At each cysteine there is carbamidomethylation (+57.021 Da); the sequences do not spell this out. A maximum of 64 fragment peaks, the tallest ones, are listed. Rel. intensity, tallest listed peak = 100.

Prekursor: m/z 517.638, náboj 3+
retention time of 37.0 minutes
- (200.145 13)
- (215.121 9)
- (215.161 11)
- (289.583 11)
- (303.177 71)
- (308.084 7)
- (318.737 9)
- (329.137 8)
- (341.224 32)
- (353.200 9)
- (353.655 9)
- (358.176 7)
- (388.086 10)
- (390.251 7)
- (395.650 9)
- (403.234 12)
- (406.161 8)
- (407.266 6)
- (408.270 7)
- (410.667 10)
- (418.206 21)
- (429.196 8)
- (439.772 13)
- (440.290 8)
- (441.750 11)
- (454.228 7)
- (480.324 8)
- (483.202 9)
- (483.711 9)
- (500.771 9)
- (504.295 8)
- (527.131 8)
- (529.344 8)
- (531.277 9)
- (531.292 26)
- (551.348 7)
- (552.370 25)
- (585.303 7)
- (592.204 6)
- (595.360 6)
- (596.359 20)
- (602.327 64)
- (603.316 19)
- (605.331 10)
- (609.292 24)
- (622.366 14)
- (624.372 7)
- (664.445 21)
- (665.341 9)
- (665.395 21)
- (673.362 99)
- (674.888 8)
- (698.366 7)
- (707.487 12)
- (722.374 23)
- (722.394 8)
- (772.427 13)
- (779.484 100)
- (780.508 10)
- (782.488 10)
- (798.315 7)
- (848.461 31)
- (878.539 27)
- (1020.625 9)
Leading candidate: LARPLLDVAAIDQR
Confidence in the match: 99%
PTMs: none
Molecular formula: C68H119N21O20
Calculated mass: 1549.8940 Da
Share of listed intensity explained: 49%
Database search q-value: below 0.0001
From protein: DNA mismatch repair protein MutS (mutS, Q9AC54)
Fragment matches:
779.484 → b_7
673.362 → y_6
303.177 → y_2
602.327 → y_5
341.224 → b_3
878.539 → b_8
531.292 → y_4
664.445 → b_6
418.206 → y_3
439.772 → b_8++
772.427 → y_7
500.771 → y_9++
1020.625 → b_10
674.888 → y_12-H2O++
585.303 → y_5-NH3

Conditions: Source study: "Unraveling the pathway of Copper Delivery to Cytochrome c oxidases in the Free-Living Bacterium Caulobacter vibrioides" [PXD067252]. Organism of origin: Caulobacter vibrioides NA1000. Proteins were subjected to digestion with trypsin. The peptides were measured on timsTOF Pro.